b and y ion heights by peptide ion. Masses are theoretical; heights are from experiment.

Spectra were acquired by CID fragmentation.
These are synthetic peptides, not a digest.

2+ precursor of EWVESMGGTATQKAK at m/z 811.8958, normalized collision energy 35
- 316.129,145 "b2"
- 346.245,99 "y3"
- 374.222,35 "y7²⁺"
- 415.198,128 "b3"
- 431.243,40 "y9²⁺"
- 474.303,76 "y4"
- 540.279,119 "y11²⁺"
- 544.240,88 "b4"
- 575.351,156 "y5"
- 604.801,107 "y12²⁺"
- 631.272,122 "b5"
- 646.388,244 "y6"
- 654.335,332 "y13²⁺"
- 703.324,134 "b13²⁺"
- 738.843,373 "b14²⁺"
- 747.375,1000 "y14²⁺"
- 747.436,1000 "y7"
- 762.313,452 "b6"
- 804.457,379 "y8"
- 819.334,18 "b7"
- 861.479,508 "y9"
- 876.356,75 "b8"
- 977.403,156 "b9"
- 992.519,260 "y10"
- 1048.440,62 "b10"
- 1079.551,389 "y11"
- 1149.488,51 "b11"
- 1208.594,303 "y12"
- 1277.547,81 "b12"
- 1307.662,126 "y13"
- 1405.642,41 "b13"
- 1476.679,91 "b14"
- 1493.742,42 "y14"

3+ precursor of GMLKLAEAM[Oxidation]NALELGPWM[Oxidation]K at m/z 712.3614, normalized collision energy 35
- 272.170,15 "b5²⁺"
- 289.144,12 "y4²⁺"
- 294.148,20 "y2"
- 302.153,17 "b3"
- 307.688,5 "b6²⁺"
- 317.655,28 "y5²⁺"
- 372.210,11 "b7²⁺"
- 374.197,51 "y6²⁺"
- 430.248,52 "b4"
- 438.718,26 "y7²⁺"
- 480.228,30 "y3"
- 481.246,20 "b9²⁺"
- 495.260,121 "y8²⁺"
- 538.267,57 "b10²⁺"
- 543.332,76 "b5"
- 573.786,372 "b11²⁺"
- 577.280,542 "y4"
- 587.800,38 "y10²⁺"
- 614.369,96 "b6"
- 630.328,235 "b12²⁺"
- 634.302,683 "y5"
- 661.318,121 "y11²⁺"
- 694.849,1000 "b13²⁺"
- 696.836,180 "y12²⁺"
- 743.412,154 "b7"
- 747.386,240 "y6"
- 751.391,552 "b14²⁺"
- 761.357,50 "y13²⁺"
- 796.876,41 "y14²⁺"
- 814.449,62 "b8"
- 828.428,53 "b16²⁺"
- 853.418,40 "y15²⁺"
- 876.428,249 "y7"
- 917.466,47 "y16²⁺"
- 961.485,101 "b9"
- 974.008,60 "y17²⁺"
- 989.512,239 "y8"
- 1060.550,15 "y9"
- 1075.527,26 "b10"
- 1146.565,45 "b11"
- 1174.593,17 "y10"
- 1259.649,21 "b12"
- 1388.691,4 "b13"
- 1501.775,3 "b14"
- 1558.797,3 "b15"

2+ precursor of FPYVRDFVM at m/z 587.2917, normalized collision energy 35
- 245.128,96 "b2"
- 249.127,80 "y2"
- 332.184,7 "b5²⁺"
- 334.165,1 "y5²⁺"
- 389.698,71 "b6²⁺"
- 396.195,12 "y3"
- 408.192,64 "b3"
- 463.232,152 "b7²⁺"
- 465.231,98 "y7²⁺"
- 507.260,48 "b4"
- 511.222,13 "y4"
- 512.766,360 "b8²⁺"
- 513.758,1000 "y8²⁺"
- 663.361,91 "b5"
- 667.323,163 "y5"
- 766.392,202 "y6"
- 778.388,120 "b6"
- 925.457,216 "b7"
- 929.455,541 "y7"
- 1024.525,314 "b8"
- 1026.508,91 "y8"

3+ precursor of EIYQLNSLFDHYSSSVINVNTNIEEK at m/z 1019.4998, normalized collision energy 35
- 367.190,14 "y6²⁺"
- 405.198,82 "y3"
- 406.197,20 "b3"
- 424.211,6 "y7²⁺"
- 473.746,14 "y8²⁺"
- 518.282,75 "y4"
- 534.256,24 "b4"
- 587.309,55 "y10²⁺"
- 632.325,110 "y5"
- 647.340,56 "b5"
- 680.359,10 "y12²⁺"
- 723.875,34 "y13²⁺"
- 733.373,150 "y6"
- 761.383,32 "b6"
- 762.362,18 "b12²⁺"
- 767.391,78 "y14²⁺"
- 805.878,52 "b13²⁺"
- 847.416,885 "y7"
- 848.415,322 "b7"
- 849.394,81 "b14²⁺"
- 892.910,30 "b15²⁺"
- 917.453,109 "y16²⁺"
- 942.444,360 "b16²⁺"
- 946.484,324 "y8"
- 961.499,51 "b8"
- 974.966,71 "y17²⁺"
- 998.986,574 "b17²⁺"
- 1048.500,73 "y18²⁺"
- 1056.008,73 "b18²⁺"
- 1060.527,1000 "y9"
- 1105.042,25 "y19²⁺"
- 1105.542,790 "b19²⁺"
- 1108.567,32 "b9"
- 1148.558,137 "y20²⁺"
- 1162.563,87 "b20²⁺"
- 1173.611,915 "y10"
- 1205.580,333 "y21²⁺"
- 1213.087,126 "b21²⁺"
- 1223.594,21 "b10"
- 1262.122,209 "y22²⁺"
- 1270.109,97 "b22²⁺"
- 1272.679,66 "y11"
- 1326.151,65 "y23²⁺"
- 1326.651,385 "b23²⁺"
- 1359.711,20 "y12"
- 1360.653,53 "b11"
- 1391.172,37 "b24²⁺"
- 1407.683,178 "y24²⁺"
- 1446.743,126 "y13"
- 1455.693,67 "b25²⁺"
- 1523.717,17 "b12"
- 1533.776,42 "y14"
- 1610.749,26 "b13"
- 1696.839,4 "y15"
- 1697.781,12 "b14"
- 1784.813,22 "b15"
- 1883.881,41 "b16"
- 1996.965,27 "b17"

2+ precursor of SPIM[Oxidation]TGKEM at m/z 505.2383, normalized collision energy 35
- 150.058,178 "y1"
- 185.092,130 "b2"
- 279.101,97 "y2"
- 283.136,7 "y5²⁺"
- 298.176,192 "b3"
- 356.654,29 "y6²⁺"
- 366.191,72 "b7²⁺"
- 407.196,109 "y3"
- 413.196,486 "y7²⁺"
- 430.713,1000 "b8²⁺"
- 445.212,341 "b4"
- 461.722,799 "y8²⁺"
- 464.217,643 "y4"
- 546.259,202 "b5"
- 565.265,642 "y5"
- 603.281,134 "b6"
- 712.300,815 "y6"
- 731.376,573 "b7"
- 825.384,298 "y7"
- 860.418,649 "b8"
- 922.437,10 "y8"

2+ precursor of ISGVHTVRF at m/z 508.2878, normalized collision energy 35
- 166.086,30 "y1"
- 201.123,78 "b2"
- 247.640,20 "b5²⁺"
- 258.145,75 "b3"
- 298.164,2 "b6²⁺"
- 322.187,94 "y2"
- 330.185,402 "y5²⁺"
- 347.698,6 "b7²⁺"
- 357.213,125 "b4"
- 379.719,61 "y6²⁺"
- 408.230,661 "y7²⁺"
- 421.256,136 "y3"
- 425.748,492 "b8²⁺"
- 451.746,1000 "y8²⁺"
- 494.272,237 "b5"
- 522.303,425 "y4"
- 595.320,42 "b6"
- 659.362,868 "y5"
- 694.388,37 "b7"
- 758.431,39 "y6"
- 815.452,211 "y7"
- 850.489,32 "b8"
- 902.484,84 "y8"

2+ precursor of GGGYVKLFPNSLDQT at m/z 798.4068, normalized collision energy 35
- 248.124,12 "y2"
- 335.135,20 "b4"
- 338.195,1 "b7²⁺"
- 363.151,25 "y3"
- 434.203,80 "b5"
- 460.255,2 "b9²⁺"
- 476.235,12 "y4"
- 517.277,1 "b10²⁺"
- 560.793,8 "b11²⁺"
- 562.298,33 "b6"
- 563.267,35 "y5"
- 581.809,7 "y10²⁺"
- 617.335,22 "b12²⁺"
- 631.343,10 "y11²⁺"
- 675.382,320 "b7"
- 677.310,42 "y6"
- 712.875,21 "y12²⁺"
- 738.878,116 "b14²⁺"
- 741.385,26 "y13²⁺"
- 774.363,748 "y7"
- 822.451,1000 "b8"
- 919.504,36 "b9"
- 921.431,234 "y8"
- 1033.547,66 "b10"
- 1034.515,109 "y9"
- 1120.579,52 "b11"
- 1162.610,79 "y10"
- 1233.663,159 "b12"
- 1261.679,26 "y11"
- 1348.690,125 "b13"
- 1424.742,1 "y12"
- 1476.748,1 "b14"
- 1481.763,1 "y13"

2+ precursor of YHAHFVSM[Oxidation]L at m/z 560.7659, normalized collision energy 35
- 279.137,87 "y2"
- 301.130,173 "b2"
- 366.169,273 "y3"
- 372.167,53 "b3"
- 375.186,3 "y6²⁺"
- 378.185,47 "b6²⁺"
- 410.705,13 "y7²⁺"
- 421.701,31 "b7²⁺"
- 465.238,37 "y4"
- 479.234,84 "y8²⁺"
- 495.219,1000 "b8²⁺"
- 509.226,77 "b4"
- 612.306,86 "y5"
- 656.294,94 "b5"
- 749.365,63 "y6"
- 755.362,507 "b6"
- 820.402,161 "y7"
- 842.394,102 "b7"
- 957.461,3 "y8"
- 989.430,23 "b8"

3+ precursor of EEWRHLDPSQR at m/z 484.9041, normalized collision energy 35
- 152.092,2 "y2²⁺"
- 175.119,150 "y1"
- 244.135,391 "y4²⁺"
- 259.092,65 "b2"
- 301.648,27 "y5²⁺"
- 303.178,66 "y2"
- 358.190,44 "y6²⁺"
- 369.670,193 "b5²⁺"
- 390.210,150 "y3"
- 426.720,527 "y7²⁺"
- 445.172,33 "b3"
- 483.725,1 "b7²⁺"
- 487.262,1000 "y4"
- 504.770,76 "y8²⁺"
- 575.767,12 "b9²⁺"
- 597.810,376 "y9²⁺"
- 601.273,48 "b4"
- 602.289,640 "y5"
- 639.797,43 "b10²⁺"
- 662.331,64 "y10²⁺"
- 715.373,99 "y6"
- 738.332,251 "b5"
- 851.416,30 "b6"
- 852.432,17 "y7"
- 966.443,64 "b7"
- 1008.533,1 "y8"
- 1063.496,1 "b8"
- 1150.528,1 "b9"

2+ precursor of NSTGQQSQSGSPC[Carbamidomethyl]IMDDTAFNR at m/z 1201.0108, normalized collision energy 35
- 436.230,69 "y3"
- 488.210,16 "b5"
- 507.267,60 "y4"
- 608.315,131 "y5"
- 616.269,34 "b6"
- 670.292,4 "y11²⁺"
- 703.301,17 "b7"
- 723.342,143 "y6"
- 742.319,14 "y13²⁺"
- 785.835,2 "y14²⁺"
- 831.359,54 "b8"
- 838.369,199 "y7"
- 893.380,9 "y16²⁺"
- 918.391,50 "b9"
- 957.409,60 "y17²⁺"
- 969.409,305 "y8"
- 975.413,30 "b10"
- 1021.439,35 "y18²⁺"
- 1049.949,144 "y19²⁺"
- 1062.445,172 "b11"
- 1082.494,103 "y9"
- 1100.473,174 "y20²⁺"
- 1143.989,35 "y21²⁺"
- 1159.497,19 "b12"
- 1242.524,25 "y10"
- 1319.528,21 "b13"
- 1339.577,1000 "y11"
- 1426.609,150 "y12"
- 1432.612,77 "b14"
- 1483.630,259 "y13"
- 1563.653,53 "b15"
- 1570.662,316 "y14"
- 1678.680,77 "b16"
- 1698.721,45 "y15"
- 1785.753,140 "y16"
- 1793.707,58 "b17"
- 1894.754,23 "b18"
- 1913.812,25 "y17"
- 1965.791,35 "b19"

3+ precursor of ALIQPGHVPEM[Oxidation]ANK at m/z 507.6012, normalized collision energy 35
- 147.113,1 "y1"
- 185.128,83 "b2"
- 240.118,1 "y4²⁺"
- 261.156,1 "y2"
- 298.213,66 "b3"
- 332.193,2 "y3"
- 353.165,19 "y6²⁺"
- 359.206,5 "b7²⁺"
- 402.700,13 "y7²⁺"
- 408.740,37 "b8²⁺"
- 426.271,56 "b4"
- 457.266,6 "b9²⁺"
- 471.229,12 "y8²⁺"
- 479.228,12 "y4"
- 499.740,13 "y9²⁺"
- 521.788,2 "b10²⁺"
- 523.324,2 "b5"
- 548.266,398 "y10²⁺"
- 580.345,2 "b6"
- 595.305,4 "b11²⁺"
- 608.271,2 "y5"
- 612.296,332 "y11²⁺"
- 630.824,7 "b12²⁺"
- 668.838,1000 "y12²⁺"
- 705.324,41 "y6"
- 717.404,5 "b7"
- 804.392,6 "y7"
- 816.473,6 "b8"
- 998.472,1 "y9"
- 1095.525,4 "y10"

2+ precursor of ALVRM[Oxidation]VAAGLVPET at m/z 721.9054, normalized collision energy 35
- 249.108,7 "y2"
- 284.197,6 "b3"
- 346.161,461 "y3"
- 414.742,3 "b8²⁺"
- 440.298,4 "b4"
- 443.252,13 "b9²⁺"
- 445.229,76 "y4"
- 499.794,74 "b10²⁺"
- 549.329,83 "b11²⁺"
- 558.313,15 "y5"
- 580.311,17 "y11²⁺"
- 587.333,20 "b5"
- 597.855,39 "b12²⁺"
- 615.335,38 "y6"
- 662.376,252 "b13²⁺"
- 686.372,76 "y7"
- 686.387,76 "y13²⁺"
- 686.402,76 "b6"
- 757.409,48 "y8"
- 757.439,48 "b7"
- 828.476,44 "b8"
- 856.477,7 "y9"
- 885.497,19 "b9"
- 998.582,130 "b10"
- 1003.513,4 "y10"
- 1097.650,1000 "b11"
- 1159.614,13 "y11"
- 1194.703,13 "b12"
- 1323.745,2 "b13"

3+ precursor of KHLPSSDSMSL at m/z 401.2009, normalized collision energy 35
- 132.102,76 "y1"
- 190.126,1 "b3²⁺"
- 219.134,90 "y2"
- 238.653,4 "b4²⁺"
- 266.161,3 "b2"
- 282.169,4 "b5²⁺"
- 325.685,3 "b6²⁺"
- 350.174,4 "y3"
- 379.245,36 "b3"
- 383.198,51 "b7²⁺"
- 426.714,7 "b8²⁺"
- 437.206,1 "y4"
- 476.298,9 "b4"
- 492.234,391 "b9²⁺"
- 535.750,1000 "b10²⁺"
- 563.330,3 "b5"
- 639.265,1 "y6"
- 650.362,1 "b6"
- 765.389,1 "b7"
- 852.421,1 "b8"
- 983.461,1 "b9"

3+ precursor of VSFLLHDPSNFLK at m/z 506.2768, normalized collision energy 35
- 147.113,2 "y1"
- 187.108,100 "b2"
- 204.136,3 "y3²⁺"
- 260.197,9 "y2"
- 261.158,16 "y4²⁺"
- 334.176,19 "b3"
- 349.205,15 "b6²⁺"
- 353.200,45 "y6²⁺"
- 406.719,36 "b7²⁺"
- 407.265,25 "y3"
- 410.714,18 "y7²⁺"
- 447.260,39 "b4"
- 455.245,12 "b8²⁺"
- 479.243,49 "y8²⁺"
- 521.308,12 "y4"
- 535.785,198 "y9²⁺"
- 560.344,8 "b5"
- 592.327,114 "y10²⁺"
- 608.340,15 "y5"
- 629.317,48 "b11²⁺"
- 665.861,1000 "y11²⁺"
- 685.859,12 "b12²⁺"
- 697.403,5 "b6"
- 705.393,94 "y6"
- 709.377,832 "y12²⁺"
- 812.430,17 "b7"
- 820.420,31 "y7"
- 909.483,1 "b8"
- 957.479,7 "y8"
- 996.515,1 "b9"
- 1070.563,1 "y9"
- 1183.647,1 "y10"
- 1257.626,1 "b11"